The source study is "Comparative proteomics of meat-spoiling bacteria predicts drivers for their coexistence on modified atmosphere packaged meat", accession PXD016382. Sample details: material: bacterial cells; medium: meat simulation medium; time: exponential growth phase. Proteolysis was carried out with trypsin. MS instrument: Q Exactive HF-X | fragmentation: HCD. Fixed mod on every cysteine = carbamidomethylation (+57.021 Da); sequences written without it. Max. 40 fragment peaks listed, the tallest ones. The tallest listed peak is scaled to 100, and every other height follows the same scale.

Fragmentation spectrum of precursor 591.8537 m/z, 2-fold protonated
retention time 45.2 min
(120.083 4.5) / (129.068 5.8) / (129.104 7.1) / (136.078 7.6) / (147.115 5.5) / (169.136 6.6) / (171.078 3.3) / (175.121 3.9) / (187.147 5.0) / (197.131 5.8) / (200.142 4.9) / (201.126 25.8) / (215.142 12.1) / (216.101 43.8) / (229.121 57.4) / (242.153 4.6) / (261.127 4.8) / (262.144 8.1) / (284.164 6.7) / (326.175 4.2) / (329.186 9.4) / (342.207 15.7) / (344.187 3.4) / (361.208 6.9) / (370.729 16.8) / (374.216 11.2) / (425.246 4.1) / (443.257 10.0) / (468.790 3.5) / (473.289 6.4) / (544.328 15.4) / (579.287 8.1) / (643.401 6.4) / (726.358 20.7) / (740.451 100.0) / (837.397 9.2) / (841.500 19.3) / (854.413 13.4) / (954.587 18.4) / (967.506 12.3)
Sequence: VELTPVAVAAGR
Probability: 99%
Intensity explained: 67%; Backbone bonds with an ion: 8 of 11; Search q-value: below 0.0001; Observed mass: 1181.693 Da; Stretches of unproven order: V1-E2, A9-G11
Peak annotations:
129.068 → AG internal
169.136 → PV-CO internal
175.121 → y1
187.147 → LT-CO internal
197.131 → PV internal
201.126 → a2
215.142 → LT internal
229.121 → b2
242.153 → AVA internal
326.175 → ELT-H2O internal
342.207 → b3
344.187 → ELT internal
370.729 → y8^2+
374.216 → y4
425.246 → b4-H2O
443.257 → b4
468.790 → y10-H2O^2+
473.289 → y5
544.328 → y6
643.401 → y7
740.451 → y8
841.500 → y9
954.587 → y10
Probably co-isolated: TNIQFSMVDK, 2+, precursor 591.80. Ions: y1 147.115, b2 216.101, y2 262.144, b3 329.186, y5 579.287, y6 726.358, y8 967.506